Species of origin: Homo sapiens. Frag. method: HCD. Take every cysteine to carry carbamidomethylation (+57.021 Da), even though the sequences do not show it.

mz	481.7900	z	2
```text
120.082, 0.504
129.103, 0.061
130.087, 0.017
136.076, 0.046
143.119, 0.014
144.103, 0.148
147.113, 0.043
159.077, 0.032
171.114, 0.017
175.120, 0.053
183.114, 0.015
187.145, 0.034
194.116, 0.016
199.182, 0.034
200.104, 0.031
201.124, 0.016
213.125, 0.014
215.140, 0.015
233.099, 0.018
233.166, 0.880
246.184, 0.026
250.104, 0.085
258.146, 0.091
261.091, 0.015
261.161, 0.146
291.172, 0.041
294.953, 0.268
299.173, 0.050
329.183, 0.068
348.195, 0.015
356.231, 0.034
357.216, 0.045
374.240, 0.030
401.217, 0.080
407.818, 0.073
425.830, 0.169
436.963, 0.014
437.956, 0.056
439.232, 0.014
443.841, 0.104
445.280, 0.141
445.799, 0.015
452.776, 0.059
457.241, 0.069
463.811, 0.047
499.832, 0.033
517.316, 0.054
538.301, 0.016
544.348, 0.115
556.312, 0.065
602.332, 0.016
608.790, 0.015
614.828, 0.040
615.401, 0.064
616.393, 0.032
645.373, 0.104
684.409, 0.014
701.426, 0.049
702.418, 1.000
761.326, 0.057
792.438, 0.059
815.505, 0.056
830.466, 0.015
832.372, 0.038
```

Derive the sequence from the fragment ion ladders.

Precursor (2+) at m/z 481.7900: neutral mass 961.565 Da.

Take water plus a proton (19.018) as the start and read the y series from the C-terminus:
y1 147.113: +128.095 = K
y2 246.184: +99.071 = V
y3 374.240: +128.056 = Q
y4 445.280: +71.040 = A
y5 544.348: +99.068 = V
y7 702.418: +158.070 = possibly A + S, or G + T
y8 815.505: +113.087 = L/I
What is left from the last y ion to MH+: 147.07 = F

b series read N-terminus first; origin at a proton (1.007):
b2 261.161: +260.154 = possibly F + L/I
b3 348.195: +87.034 = S

b 348.195 plus y 544.348 differs from the neutral mass plus two protons by 71.04 = A

The assignment is FISAVAQVK, and calculation gives its mass as 961.560 Da. These steps cannot tell L from I.

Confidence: high, 99%
Peak identities:
Imm-F	120.082
y1-H2O	129.103
y1-NH3	130.087
internal-AV-CO	143.119
y1	147.113
internal-SA	159.077
internal-AV	171.114
internal-IS-H2O	183.114
internal-AQ	200.104
internal-IS	201.124
a2	233.166
y2	246.184
internal-SAV	258.146
b2	261.161
internal-VAQ	299.173
internal-SAVA	329.183
b3	348.195
y3-H2O	356.231
y3-NH3	357.216
y3	374.240
b4-H2O	401.217
y4	445.280
y5	544.348
y7-H2O	684.409
y7	702.418
y8	815.505